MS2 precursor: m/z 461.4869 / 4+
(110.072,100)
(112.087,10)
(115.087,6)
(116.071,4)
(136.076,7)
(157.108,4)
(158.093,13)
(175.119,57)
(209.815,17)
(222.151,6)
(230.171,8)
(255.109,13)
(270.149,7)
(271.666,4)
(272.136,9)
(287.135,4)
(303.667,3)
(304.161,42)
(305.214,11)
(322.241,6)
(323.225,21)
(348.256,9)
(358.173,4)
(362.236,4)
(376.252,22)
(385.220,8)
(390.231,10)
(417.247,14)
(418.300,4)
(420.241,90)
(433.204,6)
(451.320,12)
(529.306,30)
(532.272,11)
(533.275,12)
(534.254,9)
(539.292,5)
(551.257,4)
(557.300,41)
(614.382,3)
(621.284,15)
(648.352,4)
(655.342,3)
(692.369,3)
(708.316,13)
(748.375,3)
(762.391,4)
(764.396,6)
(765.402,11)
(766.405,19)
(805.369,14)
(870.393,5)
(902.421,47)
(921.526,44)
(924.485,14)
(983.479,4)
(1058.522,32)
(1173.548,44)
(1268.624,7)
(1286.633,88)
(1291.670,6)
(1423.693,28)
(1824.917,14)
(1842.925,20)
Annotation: 175.119 [y1], 304.161 [y2], 433.204 [y3], 534.254 [y4], 621.284 [y5], 708.316 [y6], 805.369 [y7], 902.421 [y8], 1058.522 [y9], 1173.548 [y10], 1286.633 [y11], 1423.693 [y12], 420.241 [b1], 557.300 [b2], 655.342 [b9++], 157.108 [y1-H2O], 158.093 [y1-NH3], 287.135 [y2-NH3], 1268.624 [y11-H2O], 539.292 [b2-H2O], 270.149 [b2-H2O++], 924.485 [b5-NH3], 1291.670 [b9-H2O], 529.306 [a2], 1842.925 [precursor], 272.136 [int(DR)], 385.220 [int(LDR)], 110.072 [Imm-H], 112.087 [Imm-R-NH3], 305.214 [whole tag]
Shortlist:
* (tmtpro)-DHLDRPPSSTEER, probability 99%
Formula: C70[13C]7H124N22[15N]2O28; Calculated mass: 1841.9192 Da; Bond coverage: 12 of 12; Organism: Python bivittatus; Measured neutral mass: 1841.918 Da

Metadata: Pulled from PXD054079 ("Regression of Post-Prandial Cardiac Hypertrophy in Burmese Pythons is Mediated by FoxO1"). The sample was sourced from Python bivittatus. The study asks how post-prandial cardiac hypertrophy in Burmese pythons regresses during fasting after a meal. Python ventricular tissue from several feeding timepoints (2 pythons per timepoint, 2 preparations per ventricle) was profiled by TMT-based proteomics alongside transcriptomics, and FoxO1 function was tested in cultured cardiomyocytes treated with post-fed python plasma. The sample: material: heart ventricle tissue; mixed: pooled feeding timepoints (TMT multiplex). The peptides result from digestion with trypsin. Spectra were acquired on Q Exactive HF-X. Peaks come from MaxQuant's processed lists, in which most multiply charged fragments are given as 1+.